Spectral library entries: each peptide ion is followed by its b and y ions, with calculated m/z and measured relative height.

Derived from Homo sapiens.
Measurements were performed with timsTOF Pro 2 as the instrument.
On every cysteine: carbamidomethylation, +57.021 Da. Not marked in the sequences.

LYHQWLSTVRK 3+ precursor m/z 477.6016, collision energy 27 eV
252.169	92	y4^2
402.282	14	y3
414.214	43	b3
503.330	37	y4
509.296	55	y8^2
542.272	18	b4
577.825	92	y9^2
590.362	43	y5
659.357	59	y10^2
703.446	46	y6
728.352	100	b5
889.525	29	y7
1017.584	13	y8

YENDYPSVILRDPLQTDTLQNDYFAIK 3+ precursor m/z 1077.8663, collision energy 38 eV
902.449	80	b15^2
968.400	61	b8
1076.058	63	y18^2
1081.484	74	b9
1132.600	59	y19^2
1194.568	61	b10
1238.603	100	b21^2

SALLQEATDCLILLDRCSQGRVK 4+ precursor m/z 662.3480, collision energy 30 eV
272.160	15	b3
294.185	42	y5^2
385.245	36	b4
459.304	46	y4
495.767	39	y8^2
513.303	26	b5
553.280	48	y9^2
609.822	37	y10^2
666.364	61	y11^2
713.383	7	b7
722.906	100	y12^2
779.448	51	y13^2
814.430	35	b8
859.464	22	y14^2
916.977	32	y15^2
967.501	34	y16^2
1003.020	32	y17^2
1067.541	25	y18^2
1089.488	16	b10
1123.051	17	b20^2
1202.572	8	b11
1244.654	30	y21^2

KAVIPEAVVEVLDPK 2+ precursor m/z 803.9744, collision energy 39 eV
244.166	100	y2
299.208	94	b3
412.292	50	b4
709.424	49	b7
808.493	36	b8
898.524	53	y8
907.561	55	b9
969.562	30	y9
1036.604	61	b10
1098.604	64	y10
1135.672	46	b11
1195.657	86	y11
1363.783	29	b13
1478.846	6	y14

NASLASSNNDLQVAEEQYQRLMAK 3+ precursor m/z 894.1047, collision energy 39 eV
457.241	50	b5
544.273	4	b6
683.843	15	y11^2
733.377	41	y12^2
853.948	29	y14^2
859.390	53	b9
911.462	37	y15^2
968.483	38	y16^2
1025.505	39	y17^2
1069.021	23	y18^2
1087.501	35	b11
1112.537	100	y19^2
1148.055	76	y20^2
1166.599	21	y9
1204.597	29	y21^2
1248.113	35	y22^2
1267.601	26	b23^2

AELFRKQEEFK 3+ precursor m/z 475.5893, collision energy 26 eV
294.181	60	y2
373.221	33	b6^2
423.224	30	y3
501.772	38	b8^2
552.266	100	y4
566.293	42	b9^2
745.436	34	b6
873.494	28	b7
1002.537	36	b8
1131.579	36	b9

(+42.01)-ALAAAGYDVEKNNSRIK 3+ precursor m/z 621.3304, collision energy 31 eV
623.309	53	b12^2
660.335	48	b7
680.331	28	b13^2
683.360	42	y11^2
711.870	53	y12^2
731.416	24	y6
747.389	44	y13^2
782.908	100	y14^2
818.426	98	y15^2
858.439	29	b16^2
859.511	30	y7
874.430	49	b9
874.968	93	y16^2
988.553	23	y8
1087.622	16	y9
1202.649	30	y10
1422.734	11	y12